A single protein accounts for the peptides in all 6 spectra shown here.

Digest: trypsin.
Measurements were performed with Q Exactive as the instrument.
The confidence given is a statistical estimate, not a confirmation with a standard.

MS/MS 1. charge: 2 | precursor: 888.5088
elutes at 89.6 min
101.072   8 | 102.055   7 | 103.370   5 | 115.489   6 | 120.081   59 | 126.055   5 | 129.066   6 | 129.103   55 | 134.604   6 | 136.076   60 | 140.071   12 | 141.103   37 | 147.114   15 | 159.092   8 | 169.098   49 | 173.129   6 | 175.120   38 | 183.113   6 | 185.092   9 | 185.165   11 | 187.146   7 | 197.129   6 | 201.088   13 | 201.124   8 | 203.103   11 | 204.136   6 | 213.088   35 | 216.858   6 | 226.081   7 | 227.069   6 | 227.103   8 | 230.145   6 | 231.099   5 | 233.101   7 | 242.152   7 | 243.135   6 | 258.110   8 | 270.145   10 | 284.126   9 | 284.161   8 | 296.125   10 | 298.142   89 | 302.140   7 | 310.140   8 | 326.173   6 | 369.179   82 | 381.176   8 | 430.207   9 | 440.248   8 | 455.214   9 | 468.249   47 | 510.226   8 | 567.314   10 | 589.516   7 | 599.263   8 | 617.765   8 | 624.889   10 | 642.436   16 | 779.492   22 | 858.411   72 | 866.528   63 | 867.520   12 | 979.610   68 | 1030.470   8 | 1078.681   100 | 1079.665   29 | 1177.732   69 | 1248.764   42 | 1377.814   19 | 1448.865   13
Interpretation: ETPAEAVVISHQLLLR (very high, 99%)
Interpreted peaks: 101.072 Q immonium | 102.055 a1+ | 175.120 y1+ | 203.103 a2+ | 213.088 b2-H2O+ | 231.099 b2+ | 270.145 TPA internal | 298.142 PAE internal | 310.140 b3-H2O+ | 369.179 PAEA internal | 381.176 b4-H2O+ | 468.249 PAEAV internal | 510.226 b5-H2O+ | 567.314 PAEAVV internal | 599.263 b6+ | 624.889 y11++ | 642.436 y5+ | 779.492 y6+ | 866.528 y7+ | 979.610 y8+ | 1078.681 y9+ | 1177.732 y10+ | 1248.764 y11+ | 1377.814 y12+ | 1448.865 y13+

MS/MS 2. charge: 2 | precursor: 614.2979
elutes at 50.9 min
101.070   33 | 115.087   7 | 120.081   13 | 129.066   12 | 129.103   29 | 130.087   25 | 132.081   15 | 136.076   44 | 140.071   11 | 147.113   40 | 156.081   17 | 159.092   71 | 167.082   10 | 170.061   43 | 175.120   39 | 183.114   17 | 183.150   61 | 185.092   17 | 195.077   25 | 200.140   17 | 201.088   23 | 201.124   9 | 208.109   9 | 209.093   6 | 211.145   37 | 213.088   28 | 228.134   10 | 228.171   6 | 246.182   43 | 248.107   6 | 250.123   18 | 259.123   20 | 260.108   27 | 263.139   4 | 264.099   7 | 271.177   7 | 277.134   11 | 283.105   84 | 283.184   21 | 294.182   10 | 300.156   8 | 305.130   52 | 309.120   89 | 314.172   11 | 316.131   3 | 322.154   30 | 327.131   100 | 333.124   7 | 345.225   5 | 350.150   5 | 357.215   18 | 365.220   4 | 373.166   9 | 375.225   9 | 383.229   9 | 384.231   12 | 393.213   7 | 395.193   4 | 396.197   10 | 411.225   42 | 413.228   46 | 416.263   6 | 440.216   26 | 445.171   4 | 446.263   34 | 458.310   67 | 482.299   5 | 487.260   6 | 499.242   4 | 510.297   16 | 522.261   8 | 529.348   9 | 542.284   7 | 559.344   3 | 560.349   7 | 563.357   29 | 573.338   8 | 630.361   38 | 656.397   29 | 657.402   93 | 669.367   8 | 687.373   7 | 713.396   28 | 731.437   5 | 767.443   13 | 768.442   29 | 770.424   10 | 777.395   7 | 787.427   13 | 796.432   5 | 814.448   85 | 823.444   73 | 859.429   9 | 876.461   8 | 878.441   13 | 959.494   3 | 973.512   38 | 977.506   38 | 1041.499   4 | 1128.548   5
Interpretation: WYTM[+15.9949]GDGLLR (very high, 99%)
Interpreted peaks: 136.076 Y immonium | 159.092 W immonium | 175.120 y1+ | 271.177 y2-NH3+ | 322.154 a2+ | 350.150 b2+ | 458.310 y4+ | 573.338 y5+ | 630.361 y6+ | 713.396 y7-CH4SO+ | 777.395 y7+ | 814.448 y8-CH4SO+ | 878.441 y8+ | 977.506 y9-CH4SO+ | 1041.499 y9+

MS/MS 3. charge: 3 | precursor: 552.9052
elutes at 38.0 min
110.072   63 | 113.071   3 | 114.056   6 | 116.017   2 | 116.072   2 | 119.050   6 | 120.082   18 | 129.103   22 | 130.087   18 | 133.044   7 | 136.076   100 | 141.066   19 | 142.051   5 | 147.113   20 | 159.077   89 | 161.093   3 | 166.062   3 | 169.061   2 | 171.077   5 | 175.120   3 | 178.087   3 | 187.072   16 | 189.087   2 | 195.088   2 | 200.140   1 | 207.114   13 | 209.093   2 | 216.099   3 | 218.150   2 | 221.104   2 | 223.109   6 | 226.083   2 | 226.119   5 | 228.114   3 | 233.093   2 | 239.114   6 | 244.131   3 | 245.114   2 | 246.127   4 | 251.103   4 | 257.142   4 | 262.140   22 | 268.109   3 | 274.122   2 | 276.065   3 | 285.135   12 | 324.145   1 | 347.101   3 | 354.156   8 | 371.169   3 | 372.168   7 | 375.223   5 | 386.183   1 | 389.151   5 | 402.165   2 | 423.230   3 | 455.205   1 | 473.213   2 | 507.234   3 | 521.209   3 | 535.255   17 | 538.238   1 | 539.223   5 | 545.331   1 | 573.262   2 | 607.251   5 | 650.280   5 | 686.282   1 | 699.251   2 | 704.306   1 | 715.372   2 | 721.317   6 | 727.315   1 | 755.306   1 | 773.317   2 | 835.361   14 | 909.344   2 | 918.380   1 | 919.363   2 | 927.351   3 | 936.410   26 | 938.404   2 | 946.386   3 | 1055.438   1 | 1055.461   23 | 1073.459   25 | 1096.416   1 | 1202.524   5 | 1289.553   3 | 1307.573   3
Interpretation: DAYSFHTNADC[+57.0215]LDK (very high, 99%)
Interpreted peaks: 110.072 H immonium | 120.082 F immonium | 129.103 y1-H2O+ | 130.087 y1-NH3+ | 133.044 C(cam) immonium | 136.076 Y immonium | 147.113 y1+ | 159.077 a2+ | 169.061 b2-H2O+ | 187.072 b2+ | 216.099 TN internal | 221.104 HT-H2O internal | 223.109 YS-CO internal | 233.093 YS-H2O internal | 239.114 HT internal | 244.131 y2-H2O+ | 245.114 y2-NH3+ | 246.127 C[+57.0215]L-CO internal | 251.103 YS internal | 257.142 FH-CO internal | 262.140 y2+ | 274.122 C[+57.0215]L internal | 276.065 DC[+57.0215] internal | 285.135 FH internal | 347.101 ADC[+57.0215] internal | 354.156 SFH-H2O internal | 372.168 SFH internal | 375.223 y3+ | 386.183 FHT internal | 389.151 DC[+57.0215]L internal | 402.165 TNAD internal | 473.213 SFHT internal | 535.255 y4+ | 650.280 y5+ | 721.317 y6+ | 727.315 y12-NH3++ | 835.361 y7+ | 918.380 b8-H2O+ | 919.363 b8-NH3+ | 936.410 y8+ | 1055.461 y9-H2O+ | 1073.459 y9+ | 1202.524 y10-H2O+ | 1289.553 y11-H2O+ | 1307.573 y11+

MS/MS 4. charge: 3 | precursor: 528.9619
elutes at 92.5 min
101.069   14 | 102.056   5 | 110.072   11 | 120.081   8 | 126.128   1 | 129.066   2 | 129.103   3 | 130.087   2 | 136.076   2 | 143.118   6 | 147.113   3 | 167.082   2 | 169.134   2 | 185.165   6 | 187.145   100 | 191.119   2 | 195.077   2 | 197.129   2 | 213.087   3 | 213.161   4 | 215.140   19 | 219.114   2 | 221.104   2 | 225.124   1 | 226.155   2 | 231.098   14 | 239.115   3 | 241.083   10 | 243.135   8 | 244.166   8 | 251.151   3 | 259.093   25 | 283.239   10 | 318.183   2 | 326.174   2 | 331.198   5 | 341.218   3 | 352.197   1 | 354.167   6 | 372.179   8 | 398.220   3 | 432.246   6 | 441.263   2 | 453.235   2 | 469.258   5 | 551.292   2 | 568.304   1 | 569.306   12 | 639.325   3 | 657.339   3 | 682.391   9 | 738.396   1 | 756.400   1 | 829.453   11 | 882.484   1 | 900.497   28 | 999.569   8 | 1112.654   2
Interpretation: TIEELVAFLHTSPK (very high, 99%)
Interpreted peaks: 102.056 E immonium | 110.072 H immonium | 120.081 F immonium | 129.103 y1-H2O+ | 130.087 y1-NH3+ | 147.113 y1+ | 185.165 LV-CO internal | 187.145 a2+ | 191.119 AF-CO internal | 197.129 b2-H2O+ | 213.161 LV internal | 215.140 b2+ | 219.114 AF internal | 221.104 HT-H2O internal | 225.124 IE-H2O internal | 226.155 y2-H2O+ | 231.098 EE-CO internal | 239.115 HT internal | 241.083 EE-H2O internal | 243.135 IE internal | 244.166 y2+ | 251.151 LH internal | 259.093 EE internal | 318.183 VAF internal | 326.174 b3-H2O+ | 331.198 y3+ | 352.197 LHT internal | 354.167 IEE-H2O internal | 372.179 IEE internal | 398.220 FLH internal | 432.246 y4+ | 469.258 AFLH internal | 551.292 y5-H2O+ | 568.304 b5-H2O+ | 569.306 y5+ | 682.391 y6+ | 829.453 y7+ | 882.484 y8-H2O+ | 900.497 y8+ | 999.569 y9+ | 1112.654 y10+

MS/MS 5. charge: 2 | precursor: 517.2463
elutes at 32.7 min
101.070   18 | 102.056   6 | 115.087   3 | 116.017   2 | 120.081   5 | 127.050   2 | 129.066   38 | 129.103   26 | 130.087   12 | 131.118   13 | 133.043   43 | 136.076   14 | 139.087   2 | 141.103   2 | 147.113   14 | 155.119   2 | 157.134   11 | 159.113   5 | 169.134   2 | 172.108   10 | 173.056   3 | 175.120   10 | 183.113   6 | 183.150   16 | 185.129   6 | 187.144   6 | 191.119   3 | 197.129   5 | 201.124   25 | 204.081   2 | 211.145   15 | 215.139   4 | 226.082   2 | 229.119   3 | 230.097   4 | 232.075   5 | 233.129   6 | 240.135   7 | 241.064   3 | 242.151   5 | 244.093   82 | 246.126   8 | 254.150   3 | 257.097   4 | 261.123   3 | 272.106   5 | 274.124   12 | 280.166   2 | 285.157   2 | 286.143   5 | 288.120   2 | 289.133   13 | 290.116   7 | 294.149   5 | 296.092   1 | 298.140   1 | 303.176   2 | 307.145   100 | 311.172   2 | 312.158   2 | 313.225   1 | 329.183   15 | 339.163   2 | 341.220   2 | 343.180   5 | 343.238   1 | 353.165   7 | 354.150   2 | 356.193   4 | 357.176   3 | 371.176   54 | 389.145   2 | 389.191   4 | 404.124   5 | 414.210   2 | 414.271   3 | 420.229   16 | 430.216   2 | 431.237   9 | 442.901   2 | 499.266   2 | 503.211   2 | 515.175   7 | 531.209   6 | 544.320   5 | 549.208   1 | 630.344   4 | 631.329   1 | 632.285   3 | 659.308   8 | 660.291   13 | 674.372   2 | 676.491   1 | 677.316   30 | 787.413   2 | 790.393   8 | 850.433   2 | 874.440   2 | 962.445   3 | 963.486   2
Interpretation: AGDLC[+57.0215]PLC[+57.0215]K (very high, 99%)
Interpreted peaks: 101.070 a2+ | 129.066 b2+ | 129.103 y1-H2O+ | 130.087 y1-NH3+ | 133.043 C(cam) immonium | 147.113 y1+ | 226.082 b3-H2O+ | 244.093 b3+ | 286.143 GDL internal | 289.133 y2-H2O+ | 290.116 y2-NH3+ | 307.145 y2+ | 329.183 a4+ | 339.163 y5++ | 357.176 b4+ | 371.176 LC[+57.0215]P internal | 420.229 y3+ | 531.209 C[+57.0215]PLC[+57.0215] internal | 660.291 y5-NH3+ | 677.316 y5+ | 790.393 y6+ | 962.445 y8+

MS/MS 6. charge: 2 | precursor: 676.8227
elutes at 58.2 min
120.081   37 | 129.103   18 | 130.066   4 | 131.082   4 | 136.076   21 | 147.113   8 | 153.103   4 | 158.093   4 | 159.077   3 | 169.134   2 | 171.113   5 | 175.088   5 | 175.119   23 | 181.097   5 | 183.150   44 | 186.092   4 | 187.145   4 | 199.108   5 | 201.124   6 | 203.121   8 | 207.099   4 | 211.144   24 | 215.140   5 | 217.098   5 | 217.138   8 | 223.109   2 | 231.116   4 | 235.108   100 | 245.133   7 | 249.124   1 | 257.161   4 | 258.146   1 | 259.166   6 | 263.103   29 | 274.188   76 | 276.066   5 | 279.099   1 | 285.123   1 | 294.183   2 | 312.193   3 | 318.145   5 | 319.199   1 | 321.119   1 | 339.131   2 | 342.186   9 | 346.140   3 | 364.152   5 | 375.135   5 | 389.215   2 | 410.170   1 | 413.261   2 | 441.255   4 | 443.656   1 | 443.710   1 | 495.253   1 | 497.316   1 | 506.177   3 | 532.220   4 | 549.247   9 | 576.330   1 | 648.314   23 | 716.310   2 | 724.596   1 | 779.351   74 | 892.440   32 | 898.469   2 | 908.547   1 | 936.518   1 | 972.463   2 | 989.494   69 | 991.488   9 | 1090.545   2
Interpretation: DFTPIMVC[+57.0215]DVR (very high, 99%)
Interpreted peaks: 120.081 F immonium | 158.093 y1-NH3+ | 171.113 TP-CO internal | 175.119 y1+ | 181.097 TP-H2O internal | 183.150 PI-CO internal | 199.108 TP internal | 203.121 MV-CO internal | 211.144 PI internal | 217.138 IM-CO internal | 231.116 MV internal | 235.108 a2+ | 245.133 IM internal | 249.124 FT internal | 257.161 y2-NH3+ | 263.103 b2+ | 274.188 y2+ | 276.066 C[+57.0215]D internal | 294.183 TPI-H2O internal | 312.193 TPI internal | 342.186 PIM internal | 346.140 b3-H2O+ | 364.152 b3+ | 375.135 VC[+57.0215]D internal | 389.215 y3+ | 441.255 PIMV internal | 495.253 y8++ | 506.177 MVC[+57.0215]D internal | 532.220 y4-NH3+ | 549.247 y4+ | 648.314 y5+ | 716.310 PIMVC[+57.0215]D internal | 779.351 y6+ | 892.440 y7+ | 972.463 y8-NH3+ | 989.494 y8+ | 1090.545 y9+

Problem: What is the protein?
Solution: Proline--tRNA ligase (proS, A0AA87NRP9, Treponema medium).

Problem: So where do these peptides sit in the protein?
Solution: ETPAEAVVISHQLLLR (13-28), WYTMGDGLLR (86-95), DAYSFHTNADCLDK (159-172), TIEELVAFLHTSPK (263-276), DFTPIMVCDVR (381-391), AGDLCPLCK (395-403).

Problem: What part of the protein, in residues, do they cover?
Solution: 74 of 574 residues (13%).